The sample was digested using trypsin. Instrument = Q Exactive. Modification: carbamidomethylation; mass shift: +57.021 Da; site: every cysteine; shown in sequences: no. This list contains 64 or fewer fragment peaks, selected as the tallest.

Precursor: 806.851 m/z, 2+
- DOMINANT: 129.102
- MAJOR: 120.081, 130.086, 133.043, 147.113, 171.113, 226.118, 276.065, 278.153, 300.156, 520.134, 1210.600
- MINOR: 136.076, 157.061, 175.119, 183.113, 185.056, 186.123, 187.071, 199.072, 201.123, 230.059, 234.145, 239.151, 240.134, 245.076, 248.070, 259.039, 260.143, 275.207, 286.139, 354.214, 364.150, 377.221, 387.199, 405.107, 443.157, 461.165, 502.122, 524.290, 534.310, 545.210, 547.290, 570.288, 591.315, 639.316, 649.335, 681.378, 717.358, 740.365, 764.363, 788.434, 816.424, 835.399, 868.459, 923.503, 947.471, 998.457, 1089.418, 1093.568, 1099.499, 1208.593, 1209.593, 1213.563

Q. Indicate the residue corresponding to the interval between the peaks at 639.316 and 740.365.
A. The separation is 101.049, consistent with threonine (T) at residue mass 101.048.

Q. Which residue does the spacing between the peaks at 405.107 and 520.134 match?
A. Difference 115.027, in line with aspartate (D) (residue mass 115.027).

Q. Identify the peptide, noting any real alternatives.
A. CDEDPQKTDFVMK
Confidence in the match: 99%

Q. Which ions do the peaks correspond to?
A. y1-H2O at 129.10 | y1 at 147.11 | y2 at 278.15 | b2 at 276.07 | y1-NH3 at 130.09 | a1 at 133.04 | imm(F) at 120.08 | b4 at 520.13 | y9 at 1093.57 | b3 at 405.11 | PQK internal at 354.21 | PQKTD internal at 570.29 | y4 at 524.29 | y9 2+ at 547.29 | y7 at 868.46 | PQKTDF internal at 717.36 | y6 at 740.37 | b9 at 1089.42 | TDF internal at 364.15 | b9 2+ at 545.21 | y2-H2O at 260.14 | y3 at 377.22 | b4-H2O at 502.12 | y5 at 639.32 | a2 at 248.07 | y10 at 1208.59